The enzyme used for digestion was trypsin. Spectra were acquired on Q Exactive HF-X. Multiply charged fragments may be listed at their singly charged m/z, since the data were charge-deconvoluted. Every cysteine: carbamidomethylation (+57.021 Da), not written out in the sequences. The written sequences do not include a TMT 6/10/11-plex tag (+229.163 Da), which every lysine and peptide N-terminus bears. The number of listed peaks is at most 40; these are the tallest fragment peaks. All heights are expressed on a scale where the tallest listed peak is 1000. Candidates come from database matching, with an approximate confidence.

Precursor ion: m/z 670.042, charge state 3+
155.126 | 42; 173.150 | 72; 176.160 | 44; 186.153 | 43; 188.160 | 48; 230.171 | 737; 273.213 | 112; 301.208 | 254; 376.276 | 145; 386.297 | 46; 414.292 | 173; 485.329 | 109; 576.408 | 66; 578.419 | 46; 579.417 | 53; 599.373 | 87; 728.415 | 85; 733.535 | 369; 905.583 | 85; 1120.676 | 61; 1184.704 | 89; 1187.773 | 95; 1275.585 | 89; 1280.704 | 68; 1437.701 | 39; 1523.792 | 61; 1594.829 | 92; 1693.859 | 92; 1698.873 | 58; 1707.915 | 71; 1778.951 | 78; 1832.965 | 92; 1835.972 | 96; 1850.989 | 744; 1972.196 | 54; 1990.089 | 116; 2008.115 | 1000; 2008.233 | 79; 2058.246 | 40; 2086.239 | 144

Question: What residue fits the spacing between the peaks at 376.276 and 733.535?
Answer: Measured gap 357.259 versus residue mass 357.258: a match to lysine (K) with a TMT 6/10/11-plex tag.

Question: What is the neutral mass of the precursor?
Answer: 2007.104 Da, which is the difference m/z − 1.00728 multiplied by 3.

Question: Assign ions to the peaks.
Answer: {"2008.115": "parent", "230.171": "intact tag", "733.535": "y_2", "301.208": "b_1", "414.292": "b_2", "376.276": "y_1", "273.213": "a_1", "485.329": "b_3", "1594.829": "y_10", "1275.585": "b_10", "599.373": "b_4", "905.583": "y_4", "728.415": "b_5", "1707.915": "y_11", "1280.704": "y_7", "1523.792": "y_9", "1120.676": "y_6", "386.297": "a_2"}

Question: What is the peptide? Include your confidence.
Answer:
- ALANECSQGDKK (prob. 99%)

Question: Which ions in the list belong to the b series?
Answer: b1, b2, b3, b4, b5 and b10.

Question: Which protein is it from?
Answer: ATPase family AAA domain-containing protein 2B (ATAD2B, Q9ULI0), residues 453 to 464.

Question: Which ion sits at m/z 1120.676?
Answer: That peak, m/z 1120.676, is y_6: the last 6 residues (SQGDKK), charge 1+.